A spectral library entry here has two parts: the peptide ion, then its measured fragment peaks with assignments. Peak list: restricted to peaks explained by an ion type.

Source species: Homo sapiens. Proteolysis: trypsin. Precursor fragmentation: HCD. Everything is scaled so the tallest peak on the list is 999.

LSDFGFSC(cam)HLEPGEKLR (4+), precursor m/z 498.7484
<peaks>
102.055: 149 = immonium E
110.071: 321 = immonium H
120.081: 999 = immonium F
173.128: 171 = a2
175.071: 68 = int SD-CO
175.119: 223 = y1
177.102: 87 = int FG-CO
183.113: 55 = b2-H2O
201.123: 180 = b2
203.066: 76 = int SD
205.097: 61 = int FG
215.139: 102 = int LE-CO
235.107: 238 = int FS
243.132: 56 = int LE
251.149: 59 = int HL
288.203: 46 = y2
350.212: 69 = y6(2+)
385.130: 46 = int SC(cam)H
416.299: 48 = y3
539.806: 65 = y9(2+)
602.362: 62 = y5
663.333: 68 = y11(2+)
699.415: 366 = y6
736.867: 51 = y12(2+)
765.376: 148 = y13(2+)
828.455: 174 = y7
941.542: 135 = y8
1078.603: 63 = y9
</peaks>
Conf.: very strong, 99%

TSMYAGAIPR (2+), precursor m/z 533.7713
<peaks>
136.076: 107 = immonium Y
158.093: 15 = y1-NH3
161.092: 149 = a2
171.076: 58 = b2-H2O
175.119: 62 = y1
189.087: 161 = b2
191.084: 26 = int SM-CO
207.113: 36 = int YA-CO
219.080: 29 = int SM
235.108: 33 = int YA
255.145: 192 = y2-NH3
267.116: 190 = int MY-CO
272.172: 188 = y2
292.131: 26 = a3
295.111: 56 = int MY
302.117: 250 = b3-H2O
320.127: 83 = b3
363.166: 30 = int YAGA
364.132: 15 = int SMY-H2O
366.148: 27 = int MYA
368.229: 13 = y3-NH3
374.212: 13 = y7(2+)
382.143: 26 = int SMY
385.255: 63 = y3
455.196: 32 = a4
456.293: 82 = y4
483.192: 18 = b4
513.315: 760 = y5
536.218: 16 = b5-H2O
584.352: 999 = y6
747.415: 899 = y7
878.455: 388 = y8
947.477: 12 = y9-H2O
965.486: 55 = y9
</peaks>
Conf.: very strong, 99%

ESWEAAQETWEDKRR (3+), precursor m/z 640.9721
<peaks>
159.093: 465 = immonium W
175.121: 155 = y1
189.089: 78 = a2
199.073: 67 = b2-H2O
316.133: 102 = int WE
385.153: 141 = b3-H2O
459.320: 78 = y3
495.767: 99 = y7(2+)
514.199: 97 = b4-H2O
560.288: 96 = y8(2+)
615.803: 78 = y9-NH3(2+)
624.316: 180 = y9(2+)
659.835: 573 = y10(2+)
686.349: 96 = y11-H2O(2+)
686.847: 117 = y11-NH3(2+)
695.352: 999 = y11(2+)
750.871: 293 = y12-H2O(2+)
759.876: 617 = y12(2+)
844.410: 64 = y13-NH3(2+)
852.918: 229 = y13(2+)
853.417: 278 = y13(2+) 13C
896.434: 79 = y14(2+)
</peaks>
Conf.: very strong, 99%